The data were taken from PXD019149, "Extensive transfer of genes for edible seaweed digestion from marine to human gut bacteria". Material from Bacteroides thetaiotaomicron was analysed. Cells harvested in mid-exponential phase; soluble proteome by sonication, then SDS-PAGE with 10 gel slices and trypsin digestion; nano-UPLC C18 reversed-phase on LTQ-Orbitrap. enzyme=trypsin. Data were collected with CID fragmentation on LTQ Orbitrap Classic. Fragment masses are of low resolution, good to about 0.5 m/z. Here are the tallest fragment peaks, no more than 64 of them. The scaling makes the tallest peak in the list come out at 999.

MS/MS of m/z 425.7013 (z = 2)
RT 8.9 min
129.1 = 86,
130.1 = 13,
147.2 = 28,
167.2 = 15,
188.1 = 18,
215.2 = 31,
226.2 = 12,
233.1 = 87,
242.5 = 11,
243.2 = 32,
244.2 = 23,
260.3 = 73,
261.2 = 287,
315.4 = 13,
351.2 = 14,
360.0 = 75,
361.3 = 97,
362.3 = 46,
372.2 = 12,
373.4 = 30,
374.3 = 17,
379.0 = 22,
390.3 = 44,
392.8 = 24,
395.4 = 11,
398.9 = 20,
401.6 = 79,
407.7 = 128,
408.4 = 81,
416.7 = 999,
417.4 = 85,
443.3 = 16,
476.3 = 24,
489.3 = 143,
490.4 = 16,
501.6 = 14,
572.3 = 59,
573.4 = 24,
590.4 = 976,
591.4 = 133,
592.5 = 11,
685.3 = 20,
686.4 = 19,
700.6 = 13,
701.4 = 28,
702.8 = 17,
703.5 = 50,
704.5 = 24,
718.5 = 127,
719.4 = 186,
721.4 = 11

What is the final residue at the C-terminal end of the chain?
Lysine, K.

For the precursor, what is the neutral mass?
Applying (m/z − 1.00728) × 2 yields 849.388 Da.

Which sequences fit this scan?
METVENK
Certainty: 99%

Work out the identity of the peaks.
mz,ion
147.2,y1
390.3,y3
489.3,y4
590.4,y5
719.4,y6
129.1,y1-H2O
701.4,y6-H2O
233.1,a2
261.2,b2 or y2
416.7,prec-H2O++
490.4,y4 isotope
591.4,y5 isotope

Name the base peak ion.
Peak m/z 416.7 -> prec-H2O++: the whole peptide after loss of water.